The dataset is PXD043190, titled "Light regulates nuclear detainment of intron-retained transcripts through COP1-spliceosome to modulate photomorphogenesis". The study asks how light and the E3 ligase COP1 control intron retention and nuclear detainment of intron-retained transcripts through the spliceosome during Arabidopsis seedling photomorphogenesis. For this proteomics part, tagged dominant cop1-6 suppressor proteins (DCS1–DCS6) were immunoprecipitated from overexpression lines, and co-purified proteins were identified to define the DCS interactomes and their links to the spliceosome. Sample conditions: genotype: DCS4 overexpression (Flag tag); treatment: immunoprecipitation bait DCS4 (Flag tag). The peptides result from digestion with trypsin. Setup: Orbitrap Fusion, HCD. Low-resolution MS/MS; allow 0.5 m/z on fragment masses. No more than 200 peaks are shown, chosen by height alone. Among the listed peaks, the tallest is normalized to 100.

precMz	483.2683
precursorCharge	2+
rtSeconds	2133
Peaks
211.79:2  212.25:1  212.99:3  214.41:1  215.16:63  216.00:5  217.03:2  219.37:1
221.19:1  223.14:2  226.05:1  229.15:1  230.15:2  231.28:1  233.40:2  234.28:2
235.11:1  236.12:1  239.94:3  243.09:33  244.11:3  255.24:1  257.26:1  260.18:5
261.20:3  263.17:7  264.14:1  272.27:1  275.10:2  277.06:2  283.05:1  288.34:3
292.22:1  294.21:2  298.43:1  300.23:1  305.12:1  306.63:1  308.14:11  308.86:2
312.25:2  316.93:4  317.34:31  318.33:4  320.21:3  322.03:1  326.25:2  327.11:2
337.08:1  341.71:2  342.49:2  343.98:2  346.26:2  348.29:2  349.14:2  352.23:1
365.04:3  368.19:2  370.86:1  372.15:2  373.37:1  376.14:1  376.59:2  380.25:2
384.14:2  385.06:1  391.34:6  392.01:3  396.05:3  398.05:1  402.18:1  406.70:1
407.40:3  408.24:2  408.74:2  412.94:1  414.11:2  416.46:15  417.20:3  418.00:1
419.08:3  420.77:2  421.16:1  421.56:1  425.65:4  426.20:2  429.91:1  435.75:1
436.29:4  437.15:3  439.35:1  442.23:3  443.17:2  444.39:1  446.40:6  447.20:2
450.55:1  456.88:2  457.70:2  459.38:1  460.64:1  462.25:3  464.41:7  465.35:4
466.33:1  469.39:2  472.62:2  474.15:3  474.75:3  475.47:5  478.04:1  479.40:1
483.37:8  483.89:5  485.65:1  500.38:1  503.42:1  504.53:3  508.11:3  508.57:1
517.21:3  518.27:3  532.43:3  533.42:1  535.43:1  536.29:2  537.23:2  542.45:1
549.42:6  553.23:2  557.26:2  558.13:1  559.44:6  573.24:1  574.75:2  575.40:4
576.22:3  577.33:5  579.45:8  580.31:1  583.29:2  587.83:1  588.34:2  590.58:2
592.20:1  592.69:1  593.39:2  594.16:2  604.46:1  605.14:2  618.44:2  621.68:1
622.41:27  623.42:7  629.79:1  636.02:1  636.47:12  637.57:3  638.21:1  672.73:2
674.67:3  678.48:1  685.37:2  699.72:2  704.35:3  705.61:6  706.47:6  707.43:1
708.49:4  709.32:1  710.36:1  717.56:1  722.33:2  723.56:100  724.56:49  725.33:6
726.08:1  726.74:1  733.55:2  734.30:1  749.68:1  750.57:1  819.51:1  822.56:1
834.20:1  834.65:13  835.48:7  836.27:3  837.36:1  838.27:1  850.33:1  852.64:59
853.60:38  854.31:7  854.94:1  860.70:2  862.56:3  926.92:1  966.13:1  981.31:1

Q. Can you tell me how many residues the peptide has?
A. 9 residues long.

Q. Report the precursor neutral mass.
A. (m/z − 1.00728) × 2 = 964.522 Da.

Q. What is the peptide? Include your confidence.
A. {"IESGYVGLK": "99%"}

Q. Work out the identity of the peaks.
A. {"215.16": "a2", "243.09": "b2", "317.34": "y3", "416.46": "y4", "532.43": "b5-H2O", "533.42": "b5-H2O M+1", "579.45": "y5", "580.31": "y5 M+1", "636.47": "y6", "637.57": "y6 M+1", "723.56": "y7", "724.56": "y7 M+1", "834.65": "y8-H2O", "852.64": "y8", "853.60": "y8 M+1"}